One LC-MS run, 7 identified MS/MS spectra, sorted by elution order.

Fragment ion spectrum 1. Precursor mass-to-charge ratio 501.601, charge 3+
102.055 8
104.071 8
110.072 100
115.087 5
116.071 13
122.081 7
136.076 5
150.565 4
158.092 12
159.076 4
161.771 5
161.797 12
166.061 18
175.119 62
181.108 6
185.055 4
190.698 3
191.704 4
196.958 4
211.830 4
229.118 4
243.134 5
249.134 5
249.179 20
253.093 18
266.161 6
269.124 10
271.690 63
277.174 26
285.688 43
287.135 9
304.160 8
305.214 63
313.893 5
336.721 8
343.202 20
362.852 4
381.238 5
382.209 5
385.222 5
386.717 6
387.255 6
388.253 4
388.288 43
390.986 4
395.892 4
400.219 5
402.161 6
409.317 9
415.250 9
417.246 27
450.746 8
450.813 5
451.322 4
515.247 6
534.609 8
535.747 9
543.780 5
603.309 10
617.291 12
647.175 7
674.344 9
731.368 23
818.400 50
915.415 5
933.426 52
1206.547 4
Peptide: [TMTpro]-KHDSGAADLER
How sure: 90%
Also possible: K[TMTpro]HDSGAADLER [5%]
Too few site-determining ions to place the modification firmly.
Formula: C56[13C]7H104N18[15N]2O22 | Backbone bonds with an ion: 9 of 10 | Neutral mass: 1501.781 Da
Peak assignments, assuming the first:
m/z 175.12: y1 +R
m/z 304.16: y2 +E
m/z 417.25: y3 +L
m/z 603.31: y5 +AD
m/z 674.34: y6 +A
m/z 731.37: y7 +G
m/z 818.40: y8 +S
m/z 933.43: y9 +D
m/z 535.75: y10(2+) +H
m/z 285.69: b2(2+) +[TMTpro]-KH
m/z 343.20: b3(2+) +D
m/z 386.72: b4(2+) +S
m/z 450.75: b6(2+) +GA
m/z 543.78: b8(2+) +AD
m/z 158.09: y1-NH3
m/z 287.14: y2-NH3
m/z 400.22: y3-NH3
m/z 515.25: y4-NH3
m/z 915.42: y9-H2O
m/z 277.17: b2-NH3(2+)
m/z 229.12: internal-DL
m/z 243.13: internal-LE
m/z 253.09: internal-HD
m/z 102.06: imm E
m/z 110.07: imm H
m/z 305.21: intact tag

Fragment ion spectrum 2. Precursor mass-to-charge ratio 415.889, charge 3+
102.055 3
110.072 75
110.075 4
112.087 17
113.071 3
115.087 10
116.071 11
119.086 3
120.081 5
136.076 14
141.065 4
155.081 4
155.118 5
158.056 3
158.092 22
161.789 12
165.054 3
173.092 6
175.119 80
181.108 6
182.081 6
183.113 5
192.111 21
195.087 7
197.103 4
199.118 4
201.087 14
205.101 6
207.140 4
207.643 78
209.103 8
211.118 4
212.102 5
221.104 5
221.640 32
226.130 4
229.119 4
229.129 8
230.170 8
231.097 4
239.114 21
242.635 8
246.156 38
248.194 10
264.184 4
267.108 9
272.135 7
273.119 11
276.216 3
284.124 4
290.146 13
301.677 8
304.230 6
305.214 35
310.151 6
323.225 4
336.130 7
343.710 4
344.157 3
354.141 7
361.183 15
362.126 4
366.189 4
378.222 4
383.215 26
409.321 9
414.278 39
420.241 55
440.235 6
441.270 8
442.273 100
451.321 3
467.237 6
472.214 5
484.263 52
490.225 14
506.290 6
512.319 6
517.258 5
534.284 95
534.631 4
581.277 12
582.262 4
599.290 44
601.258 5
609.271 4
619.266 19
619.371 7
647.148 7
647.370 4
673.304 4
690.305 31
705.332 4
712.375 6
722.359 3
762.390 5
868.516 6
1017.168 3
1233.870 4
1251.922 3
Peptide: [TMTpro]-N[Deamidated]NIDTHAR
How sure: 98%
Formula: C45[13C]7H85N15[15N]2O18 | Backbone bonds with an ion: 7 of 7 | Neutral mass: 1244.645 Da
Peak assignments:
m/z 175.12: y1 +R
m/z 246.16: y2 +A
m/z 383.22: y3 +H
m/z 192.11: y3(2+)
m/z 484.26: y4 +T
m/z 242.64: y4(2+)
m/z 599.29: y5 +D
m/z 712.38: y6 +I
m/z 420.24: b1 +[TMTpro]-N[Deamidated]
m/z 534.28: b2 +N
m/z 647.37: b3 +I
m/z 762.39: b4 +D
m/z 158.09: y1-NH3
m/z 229.13: y2-NH3
m/z 366.19: y3-NH3
m/z 467.24: y4-NH3
m/z 581.28: y5-H2O
m/z 582.26: y5-NH3
m/z 517.26: b2-NH3
m/z 506.29: a2
m/z 619.37: a3
m/z 181.11: internal-HA-CO
m/z 209.10: internal-HA
m/z 211.12: internal-TH-CO
m/z 221.10: internal-TH-H2O
m/z 229.12: internal-ID
m/z 239.11: internal-TH
m/z 310.15: internal-THA
m/z 336.13: internal-DTH-H2O
m/z 354.14: internal-DTH
m/z 110.07: imm H
m/z 112.09: imm R-NH3
m/z 305.21: intact tag

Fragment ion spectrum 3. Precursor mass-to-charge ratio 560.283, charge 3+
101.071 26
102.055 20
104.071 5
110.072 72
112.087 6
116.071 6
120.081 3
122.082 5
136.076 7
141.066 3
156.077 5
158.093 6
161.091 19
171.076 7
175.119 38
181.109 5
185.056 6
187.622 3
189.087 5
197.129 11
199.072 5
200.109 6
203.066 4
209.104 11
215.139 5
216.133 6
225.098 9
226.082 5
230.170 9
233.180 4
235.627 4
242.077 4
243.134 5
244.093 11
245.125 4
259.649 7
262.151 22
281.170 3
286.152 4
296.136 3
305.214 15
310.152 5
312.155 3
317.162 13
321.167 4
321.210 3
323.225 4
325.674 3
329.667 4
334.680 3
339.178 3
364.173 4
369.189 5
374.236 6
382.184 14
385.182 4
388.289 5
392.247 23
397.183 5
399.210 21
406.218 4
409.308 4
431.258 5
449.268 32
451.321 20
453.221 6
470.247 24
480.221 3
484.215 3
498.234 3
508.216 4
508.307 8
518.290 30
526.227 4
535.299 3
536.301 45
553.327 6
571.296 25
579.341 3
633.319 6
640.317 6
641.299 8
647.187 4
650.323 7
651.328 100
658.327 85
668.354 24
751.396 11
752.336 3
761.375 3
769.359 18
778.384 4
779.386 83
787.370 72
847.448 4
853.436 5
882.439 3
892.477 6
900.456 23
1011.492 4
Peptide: [TMTpro]-SGSDQLESTAHSR
How sure: 99%
Formula: C61[13C]7H112N20[15N]2O27 | Backbone bonds with an ion: 12 of 12 | Neutral mass: 1677.827 Da
Peak assignments:
m/z 175.12: y1 +R
m/z 262.15: y2 +S
m/z 399.21: y3 +H
m/z 200.11: y3(2+)
m/z 470.25: y4 +A
m/z 235.63: y4(2+)
m/z 571.30: y5 +T
m/z 286.15: y5(2+)
m/z 658.33: y6 +S
m/z 329.67: y6(2+)
m/z 787.37: y7 +E
m/z 900.46: y8 +L
m/z 392.25: b1 +[TMTpro]-S
m/z 449.27: b2 +G
m/z 536.30: b3 +S
m/z 651.33: b4 +D
m/z 779.39: b5 +Q
m/z 892.48: b6 +L
m/z 158.09: y1-NH3
m/z 245.13: y2-NH3
m/z 382.18: y3-NH3
m/z 453.22: y4-NH3
m/z 640.32: y6-H2O
m/z 641.30: y6-NH3
m/z 769.36: y7-H2O
m/z 385.18: y7-H2O(2+)
m/z 882.44: y8-H2O
m/z 1011.49: y9-NH3
m/z 431.26: b2-H2O
m/z 518.29: b3-H2O
m/z 633.32: b4-H2O
m/z 761.38: b5-H2O
m/z 508.31: a3
m/z 751.40: a5
m/z 161.09: internal-ST-CO
m/z 171.08: internal-ST-H2O
m/z 181.11: internal-AH-CO
m/z 185.06: internal-SD-H2O
m/z 189.09: internal-ST
m/z 203.07: internal-SD
m/z 209.10: internal-AH
m/z 215.14: internal-LE-CO
m/z 225.10: internal-HS
m/z 243.13: internal-LE
m/z 244.09: internal-DQ
m/z 296.14: internal-AHS
m/z 310.15: internal-TAH
m/z 397.18: internal-STAH
m/z 101.07: imm Q
m/z 102.06: imm E
m/z 110.07: imm H
m/z 112.09: imm R-NH3
m/z 305.21: intact tag

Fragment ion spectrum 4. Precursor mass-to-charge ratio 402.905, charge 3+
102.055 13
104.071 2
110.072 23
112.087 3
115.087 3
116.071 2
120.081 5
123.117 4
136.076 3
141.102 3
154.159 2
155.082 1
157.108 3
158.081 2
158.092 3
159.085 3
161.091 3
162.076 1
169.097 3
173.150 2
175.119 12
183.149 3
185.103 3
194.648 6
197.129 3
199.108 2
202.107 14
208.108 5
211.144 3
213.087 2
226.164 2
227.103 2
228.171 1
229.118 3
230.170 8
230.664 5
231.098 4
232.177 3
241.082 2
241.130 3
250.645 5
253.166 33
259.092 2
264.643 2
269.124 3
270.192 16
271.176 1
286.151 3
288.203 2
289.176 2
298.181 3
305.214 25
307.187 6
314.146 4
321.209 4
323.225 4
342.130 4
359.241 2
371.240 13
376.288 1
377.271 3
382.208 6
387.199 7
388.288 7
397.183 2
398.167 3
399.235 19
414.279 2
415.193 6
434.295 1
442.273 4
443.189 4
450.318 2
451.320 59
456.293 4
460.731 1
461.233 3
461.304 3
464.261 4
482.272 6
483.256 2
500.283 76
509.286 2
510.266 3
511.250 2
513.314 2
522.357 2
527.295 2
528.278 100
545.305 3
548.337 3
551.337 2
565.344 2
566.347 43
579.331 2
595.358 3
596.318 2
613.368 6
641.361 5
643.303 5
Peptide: IREEIDK[TMTpro]
How sure: 95%
Formula: C46[13C]7H92N12[15N]2O17 | Backbone bonds with an ion: 5 of 6 | Neutral mass: 1205.693 Da
Peak assignments:
m/z 451.32: y1 +K[TMTpro]
m/z 226.16: y1(2+)
m/z 566.35: y2 +D
m/z 270.19: b2 +IR
m/z 399.24: b3 +E
m/z 528.28: b4 +E
m/z 264.64: b4(2+)
m/z 641.36: b5 +I
m/z 434.30: y1-NH3
m/z 548.34: y2-H2O
m/z 253.17: b2-NH3
m/z 382.21: b3-NH3
m/z 510.27: b4-H2O
m/z 511.25: b4-NH3
m/z 371.24: a3
m/z 500.28: a4
m/z 613.37: a5
m/z 229.12: internal-ID
m/z 231.10: internal-EE-CO
m/z 241.08: internal-EE-H2O
m/z 259.09: internal-EE
m/z 286.15: internal-RE
m/z 397.18: internal-REE-H2O
m/z 415.19: internal-REE
m/z 102.06: imm E
m/z 112.09: imm R-NH3
m/z 305.21: intact tag

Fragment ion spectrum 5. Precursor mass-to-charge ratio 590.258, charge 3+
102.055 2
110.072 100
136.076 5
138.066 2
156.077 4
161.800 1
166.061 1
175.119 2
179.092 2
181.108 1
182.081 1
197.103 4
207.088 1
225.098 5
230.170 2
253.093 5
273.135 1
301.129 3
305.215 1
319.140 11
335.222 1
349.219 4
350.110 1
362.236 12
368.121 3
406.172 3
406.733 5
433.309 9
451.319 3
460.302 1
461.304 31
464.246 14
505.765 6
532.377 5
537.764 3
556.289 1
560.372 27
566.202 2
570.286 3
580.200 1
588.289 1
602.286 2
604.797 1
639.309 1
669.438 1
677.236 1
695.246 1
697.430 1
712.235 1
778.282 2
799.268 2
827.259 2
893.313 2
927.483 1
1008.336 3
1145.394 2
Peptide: [TMTpro]-GVVHDDM[Oxidation]EC[Carbamidomethyl]SHY
How sure: 99%
Formula: C67[13C]7H110N18[15N]2O26S2 | Backbone bonds with an ion: 11 of 11 | Neutral mass: 1767.752 Da
Peak assignments:
m/z 182.08: y1 +Y
m/z 319.14: y2 +H
m/z 406.17: y3 +S
m/z 566.20: y4 +C[Carbamidomethyl]
m/z 695.25: y5 +E
m/z 362.24: b1 +[TMTpro]-G
m/z 461.30: b2 +V
m/z 560.37: b3 +V
m/z 697.43: b4 +H
m/z 349.22: b4(2+)
m/z 406.73: b5(2+) +D
m/z 927.48: b6 +D
m/z 464.25: b6(2+)
m/z 537.76: b7(2+) +M[Oxidation]
m/z 602.29: b8(2+) +E
m/z 301.13: y2-H2O
m/z 677.24: y5-H2O
m/z 778.28: y6-CH4SO
m/z 893.31: y7-CH4SO
m/z 1008.34: y8-CH4SO
m/z 1145.39: y9-CH4SO
m/z 433.31: a2
m/z 532.38: a3
m/z 669.44: a4
m/z 197.10: internal-SH-CO
m/z 207.09: internal-SH-H2O
m/z 225.10: internal-SH
m/z 253.09: internal-HD
m/z 368.12: internal-HDD
m/z 102.06: imm E
m/z 110.07: imm H
m/z 136.08: imm Y
m/z 305.22: intact tag

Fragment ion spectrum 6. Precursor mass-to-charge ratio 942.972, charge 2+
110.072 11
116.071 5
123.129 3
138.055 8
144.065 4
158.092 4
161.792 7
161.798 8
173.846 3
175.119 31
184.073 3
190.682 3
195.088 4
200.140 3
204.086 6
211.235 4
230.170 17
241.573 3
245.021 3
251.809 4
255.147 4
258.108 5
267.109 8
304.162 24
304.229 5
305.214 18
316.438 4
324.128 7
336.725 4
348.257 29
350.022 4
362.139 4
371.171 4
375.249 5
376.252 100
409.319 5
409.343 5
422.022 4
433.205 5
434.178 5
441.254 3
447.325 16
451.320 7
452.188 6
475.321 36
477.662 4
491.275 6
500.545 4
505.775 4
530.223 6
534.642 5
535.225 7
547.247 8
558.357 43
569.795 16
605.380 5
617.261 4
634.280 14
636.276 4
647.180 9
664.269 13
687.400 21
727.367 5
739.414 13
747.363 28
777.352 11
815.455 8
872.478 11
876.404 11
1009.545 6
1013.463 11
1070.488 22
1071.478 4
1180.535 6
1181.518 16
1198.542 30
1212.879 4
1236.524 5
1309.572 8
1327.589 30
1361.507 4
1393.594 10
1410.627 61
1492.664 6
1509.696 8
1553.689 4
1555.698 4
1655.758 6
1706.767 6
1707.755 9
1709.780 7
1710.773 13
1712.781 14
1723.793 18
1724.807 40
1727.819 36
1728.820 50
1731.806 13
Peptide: [TMTpro]-AVT[Dehydrated]EQGHELSNEER
How sure: 90%
Formula: C72[13C]7H126N22[15N]2O29 | Backbone bonds with an ion: 13 of 13 | Neutral mass: 1883.929 Da
Peak assignments:
m/z 175.12: y1 +R
m/z 304.16: y2 +E
m/z 433.21: y3 +E
m/z 547.25: y4 +N
m/z 634.28: y5 +S
m/z 747.36: y6 +L
m/z 876.40: y7 +E
m/z 1013.46: y8 +H
m/z 1070.49: y9 +G
m/z 1198.54: y10 +Q
m/z 1327.59: y11 +E
m/z 1410.63: y12 +T[Dehydrated]
m/z 1509.70: y13 +V
m/z 376.25: b1 +[TMTpro]-A
m/z 475.32: b2 +V
m/z 558.36: b3 +T[Dehydrated]
m/z 687.40: b4 +E
m/z 815.46: b5 +Q
m/z 872.48: b6 +G
m/z 1009.55: b7 +H
m/z 569.80: b8(2+) +E
m/z 158.09: y1-NH3
m/z 530.22: y4-NH3
m/z 1180.54: y10-H2O
m/z 1181.52: y10-NH3
m/z 1309.57: y11-H2O
m/z 1393.59: y12-NH3
m/z 1492.66: y13-NH3
m/z 348.26: a1
m/z 447.33: a2
m/z 195.09: internal-GH
m/z 258.11: internal-EQ
m/z 267.11: internal-HE
m/z 324.13: internal-GHE
m/z 452.19: internal-EQGH
m/z 110.07: imm H
m/z 305.21: intact tag

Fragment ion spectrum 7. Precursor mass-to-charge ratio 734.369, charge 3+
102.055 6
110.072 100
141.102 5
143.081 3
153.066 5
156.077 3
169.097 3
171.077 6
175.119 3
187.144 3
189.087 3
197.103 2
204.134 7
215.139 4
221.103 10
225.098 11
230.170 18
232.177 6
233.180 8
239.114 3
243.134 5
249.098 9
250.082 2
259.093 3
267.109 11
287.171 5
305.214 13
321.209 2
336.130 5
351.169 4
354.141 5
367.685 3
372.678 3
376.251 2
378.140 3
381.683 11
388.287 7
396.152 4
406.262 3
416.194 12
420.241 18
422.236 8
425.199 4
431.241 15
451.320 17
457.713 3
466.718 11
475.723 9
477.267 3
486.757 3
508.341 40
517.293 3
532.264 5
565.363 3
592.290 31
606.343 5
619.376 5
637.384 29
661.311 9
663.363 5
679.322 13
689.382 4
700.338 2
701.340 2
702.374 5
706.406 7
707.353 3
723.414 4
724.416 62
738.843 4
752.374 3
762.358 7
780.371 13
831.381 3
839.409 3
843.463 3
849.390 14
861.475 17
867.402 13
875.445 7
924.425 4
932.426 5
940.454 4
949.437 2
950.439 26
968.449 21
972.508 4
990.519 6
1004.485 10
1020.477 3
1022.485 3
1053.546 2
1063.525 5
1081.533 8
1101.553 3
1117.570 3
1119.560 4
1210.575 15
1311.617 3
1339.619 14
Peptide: [TMTpro]-DGDSTSTLEEHSEGK[TMTpro] picked at isotope +1
How sure: 99%
Formula: C78[13C]14H148N20[15N]4O37 | Backbone bonds with an ion: 14 of 14 | Neutral mass: 2200.085 Da (M+1 peak)
Peak assignments:
m/z 451.32: y1 +K[TMTpro]
m/z 508.34: y2 +G
m/z 637.38: y3 +E
m/z 724.42: y4 +S
m/z 861.48: y5 +H
m/z 431.24: y5(2+)
m/z 990.52: y6 +E
m/z 1119.56: y7 +E
m/z 420.24: b1 +[TMTpro]-D
m/z 477.27: b2 +G
m/z 592.29: b3 +D
m/z 679.32: b4 +S
m/z 780.37: b5 +T
m/z 867.40: b6 +S
m/z 968.45: b7 +T
m/z 1081.53: b8 +L
m/z 1210.58: b9 +E
m/z 1339.62: b10 +E
m/z 738.84: b11(2+) +H
m/z 619.38: y3-H2O
m/z 706.41: y4-H2O
m/z 843.46: y5-H2O
m/z 422.24: y5-H2O(2+)
m/z 972.51: y6-H2O
m/z 486.76: y6-H2O(2+)
m/z 1101.55: y7-H2O
m/z 661.31: b4-H2O
m/z 762.36: b5-H2O
m/z 849.39: b6-H2O
m/z 950.44: b7-H2O
m/z 1063.53: b8-H2O
m/z 752.37: a5
m/z 839.41: a6
m/z 940.45: a7
m/z 1311.62: a10
m/z 171.08: internal-ST-H2O
m/z 187.14: internal-TL-CO
m/z 189.09: internal-ST
m/z 197.10: internal-HS-CO
m/z 215.14: internal-TL
m/z 225.10: internal-HS
m/z 239.11: internal-EH-CO
m/z 243.13: internal-LE
m/z 249.10: internal-EH-H2O
m/z 259.09: internal-EE
m/z 267.11: internal-EH
m/z 336.13: internal-EHS-H2O
m/z 354.14: internal-EHS
m/z 378.14: internal-EEH-H2O
m/z 396.15: internal-EEH
m/z 102.06: imm E
m/z 110.07: imm H
m/z 305.21: intact tag

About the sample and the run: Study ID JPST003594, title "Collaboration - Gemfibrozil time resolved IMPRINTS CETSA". The sample material stems from Homo sapiens. Time-resolved IMPRINTS-CETSA (thermal shift proteomics) study of PC3 prostate cancer cells treated with 1 mM gemfibrozil, to find proteins whose thermal stability changes over time after treatment. DMSO control and four treatment times (30 min, 2 h, 6 h, 12 h) in three biological replicates were TMT16-multiplexed per heating temperature and fractionated before LC-MS. Sample conditions: strain: PC3; fraction: 18. The digesting enzyme was trypsin. These are HCD spectra acquired on Q Exactive.